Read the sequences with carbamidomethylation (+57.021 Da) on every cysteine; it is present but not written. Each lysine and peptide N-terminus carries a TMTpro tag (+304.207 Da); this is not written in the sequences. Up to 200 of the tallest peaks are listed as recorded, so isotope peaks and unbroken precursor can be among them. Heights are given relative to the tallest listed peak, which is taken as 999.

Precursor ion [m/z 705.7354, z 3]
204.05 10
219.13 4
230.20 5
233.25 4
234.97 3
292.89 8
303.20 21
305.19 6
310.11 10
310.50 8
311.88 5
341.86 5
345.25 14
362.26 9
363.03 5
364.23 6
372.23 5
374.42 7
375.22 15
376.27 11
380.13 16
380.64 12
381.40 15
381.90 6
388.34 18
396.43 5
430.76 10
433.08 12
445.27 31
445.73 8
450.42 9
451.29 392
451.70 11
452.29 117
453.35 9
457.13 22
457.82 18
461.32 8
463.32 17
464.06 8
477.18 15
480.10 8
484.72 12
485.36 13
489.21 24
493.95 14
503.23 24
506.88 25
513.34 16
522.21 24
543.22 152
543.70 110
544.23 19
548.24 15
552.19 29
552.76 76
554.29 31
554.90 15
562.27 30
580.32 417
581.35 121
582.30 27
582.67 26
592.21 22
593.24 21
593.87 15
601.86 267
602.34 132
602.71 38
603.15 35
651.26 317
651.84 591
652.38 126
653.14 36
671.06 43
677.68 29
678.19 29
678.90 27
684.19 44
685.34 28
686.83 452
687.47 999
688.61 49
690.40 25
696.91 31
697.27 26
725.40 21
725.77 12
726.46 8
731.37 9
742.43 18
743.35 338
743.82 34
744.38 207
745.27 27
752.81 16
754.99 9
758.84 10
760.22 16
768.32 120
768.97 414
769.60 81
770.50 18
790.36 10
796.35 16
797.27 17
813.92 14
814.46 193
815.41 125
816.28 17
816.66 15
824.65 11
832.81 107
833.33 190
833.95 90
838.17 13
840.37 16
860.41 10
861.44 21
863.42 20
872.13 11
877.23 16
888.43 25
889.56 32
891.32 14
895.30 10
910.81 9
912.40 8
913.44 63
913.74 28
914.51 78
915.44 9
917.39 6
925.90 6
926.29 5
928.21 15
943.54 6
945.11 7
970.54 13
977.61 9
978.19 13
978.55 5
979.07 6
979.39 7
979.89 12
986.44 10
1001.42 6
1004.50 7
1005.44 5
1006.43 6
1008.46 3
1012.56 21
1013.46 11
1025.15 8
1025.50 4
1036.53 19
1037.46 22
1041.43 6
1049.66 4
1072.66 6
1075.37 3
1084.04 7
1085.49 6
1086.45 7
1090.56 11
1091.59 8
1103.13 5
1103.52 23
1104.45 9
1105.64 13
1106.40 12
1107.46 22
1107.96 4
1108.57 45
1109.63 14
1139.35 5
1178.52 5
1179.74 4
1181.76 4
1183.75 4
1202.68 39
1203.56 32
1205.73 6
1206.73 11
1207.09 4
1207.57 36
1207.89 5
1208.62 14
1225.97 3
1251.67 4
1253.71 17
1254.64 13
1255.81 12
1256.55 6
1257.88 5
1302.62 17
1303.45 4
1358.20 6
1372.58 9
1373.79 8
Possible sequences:
1. AIAENGGSVVVAYEK | 0.99
Modifications: only the fixed ones | Precursor mass error: -1.2 ppm | Bond coverage: 7 of 14 | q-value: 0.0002 | Taxon: Streptomyces formicae
Ion assignments:
y1	451.29
y2	580.32
y3	743.35
y4	814.46
y5	913.44
y6	1012.56
y6²⁺	506.88
b2	489.21
b9	1103.52
b10	1202.68
b10²⁺	601.86
b11²⁺	651.84
b12²⁺	686.83
b13²⁺	768.32
b14²⁺	833.33
y2-H2O	562.27
y3-H2O	725.40
y12-H2O²⁺	769.60
b9-H2O²⁺ or b3-NH3	543.22
y2+i	581.35
y4+i	815.41
y6+i	1013.46
b9+i	1104.45
b10+i	1203.56

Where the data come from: Sample origin: Streptomyces formicae. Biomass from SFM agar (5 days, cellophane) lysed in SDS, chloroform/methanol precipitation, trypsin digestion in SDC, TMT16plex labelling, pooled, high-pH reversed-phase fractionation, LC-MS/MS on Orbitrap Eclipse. Sample details: material: whole-cell biomass; medium: SFM agar; time: 5 days growth. Digestion of the proteins employed trypsin. Fragmentation: CID; instrument: Orbitrap Eclipse. Fragment m/z values are accurate only to about 0.5.